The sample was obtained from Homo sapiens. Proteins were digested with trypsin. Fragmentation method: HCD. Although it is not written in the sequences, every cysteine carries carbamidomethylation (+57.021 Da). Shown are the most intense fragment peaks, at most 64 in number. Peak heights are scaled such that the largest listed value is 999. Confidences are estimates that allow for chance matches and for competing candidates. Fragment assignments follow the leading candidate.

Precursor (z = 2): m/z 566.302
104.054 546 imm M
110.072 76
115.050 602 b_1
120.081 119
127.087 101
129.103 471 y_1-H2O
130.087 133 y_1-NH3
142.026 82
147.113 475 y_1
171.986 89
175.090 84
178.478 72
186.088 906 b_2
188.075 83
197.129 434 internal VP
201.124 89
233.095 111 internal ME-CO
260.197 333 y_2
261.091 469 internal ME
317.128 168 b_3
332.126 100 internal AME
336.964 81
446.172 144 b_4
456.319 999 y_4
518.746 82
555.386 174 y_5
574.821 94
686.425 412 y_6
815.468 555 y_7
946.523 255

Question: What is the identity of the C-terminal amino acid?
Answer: Lysine, written K.

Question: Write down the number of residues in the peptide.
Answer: 10 amino acid residues.

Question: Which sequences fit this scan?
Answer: [Carbamyl]-AAMEMVPVLK
How sure: 0.99
Alternatives: none close

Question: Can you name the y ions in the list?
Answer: y1, y2, y4, y5, y6 and y7.

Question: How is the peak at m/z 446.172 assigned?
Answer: The annotation at m/z 446.172 is b_4, which stands for the first 4 residues (AAME), charge 1+.

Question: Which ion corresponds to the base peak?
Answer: m/z 456.319 is labelled y_4, which refers to the last 4 residues (PVLK), charge 1+.